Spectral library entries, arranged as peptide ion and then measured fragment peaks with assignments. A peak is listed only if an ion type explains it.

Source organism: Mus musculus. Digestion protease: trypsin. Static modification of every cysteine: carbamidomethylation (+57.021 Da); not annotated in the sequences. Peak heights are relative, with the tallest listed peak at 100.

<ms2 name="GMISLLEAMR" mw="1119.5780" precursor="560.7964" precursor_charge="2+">
<mz>102.055 104.053 158.092 161.074 173.128 175.119 183.112 189.069 199.181 201.123 227.175 289.132 296.196 306.160 314.169 314.208 360.168 371.176 377.196 389.184 506.239 619.322 732.406 801.429 819.438 932.522</mz>
<intensity>5 8 2 24 10 21 5 25 5 19 3 4 4 3 3 2 4 9 16 4 26 48 30 5 100 23</intensity>
<annotation>"immonium E" "immonium M" "y1-NH3" "a2" "int. IS-CO" "y1" "int. IS-H2O" "b2" "int. LL-CO" "int. IS" "int. LL" "y2-NH3" "int. ISL-H2O" "y2" "int. LEA" "int. ISL" "y3-NH3" "b4-H2O" "y3" "b4" "y4" "y5" "y6" "y7-H2O" "y7" "y8"</annotation>
</ms2>
Chance of being right: 99%

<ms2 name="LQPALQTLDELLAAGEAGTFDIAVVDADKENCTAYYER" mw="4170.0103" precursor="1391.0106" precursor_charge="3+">
<mz>169.097 175.119 225.123 242.150 282.181 382.245 393.209 410.239 467.222 511.289 523.325 624.370 667.292 752.419 865.509 867.371 952.423 1076.433 1140.012 1219.042 1254.572 1310.622 1333.600 1347.610 1383.117 1418.660 1475.177 1519.648 1531.719 1596.240 1634.674 1653.761 1733.739 1816.343 1965.420</mz>
<intensity>53 24 25 89 51 17 18 72 20 20 17 22 15 20 17 20 19 24 15 24 22 21 19 70 84 100 37 38 26 19 34 20 31 18 18</intensity>
<annotation>"int. PA" "y1" "b2-NH3" "b2" "int. PAL" "a4" "b4-NH3" "b4" "y3" "int. PALQT" "b5" "int. PALQTL" "y10(2+)" "b7" "b8" "y14(2+)" "y16(2+)" "y8" "y19(2+)" "y21(2+)" "y22(2+)" "y36(3+)" "y10" "y24(2+)" "y25(2+)" "y26(2+)" "y27(2+)" "y12" "y28(2+)" "y29(2+)" "y13" "y30(2+)" "y14" "y33-NH3(2+)" "y36(2+)"</annotation>
</ms2>
Chance of being right: 95%

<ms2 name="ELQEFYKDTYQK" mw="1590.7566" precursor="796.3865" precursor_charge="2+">
<mz>101.071 120.081 129.102 130.086 136.076 147.113 215.139 225.123 230.112 242.150 243.132 257.160 258.108 258.144 275.170 292.129 353.181 371.192 438.236 482.222 500.232 539.283 629.295 637.287 647.299 654.307 666.316 666.811 675.325 675.826 731.863 732.360 782.403 787.384 787.879 945.464 1053.483 1075.496 1092.532 1204.557 1221.575 1332.607 1349.652</mz>
<intensity>94 17 77 32 54 41 100 35 11 16 14 20 42 34 22 9 60 28 16 39 17 36 10 11 9 30 18 30 12 14 9 11 34 18 40 47 10 9 39 13 32 12 11</intensity>
<annotation>"immonium Q" "immonium F" "y1-H2O" "y1-NH3" "immonium Y" "y1" "a2" "b2-H2O" "int. QE-CO" "int. LQ" "b2" "y2-H2O" "int. QE" "y2-NH3" "y2" "int. YQ" "b3-H2O" "b3" "y3" "b4-H2O" "b4" "y4" "b5-H2O" "y5-NH3" "b5" "y5" "y10-H2O(2+)" "y10-NH3(2+)" "y10(2+)" "y10(2+) M+1" "y11(2+)" "y11(2+) M+1" "y6" "prec-H2O(2+)" "prec-NH3(2+)" "y7" "b8" "y8-NH3" "y8" "y9-NH3" "y9" "y10-NH3" "y10"</annotation>
</ms2>
Chance of being right: 99%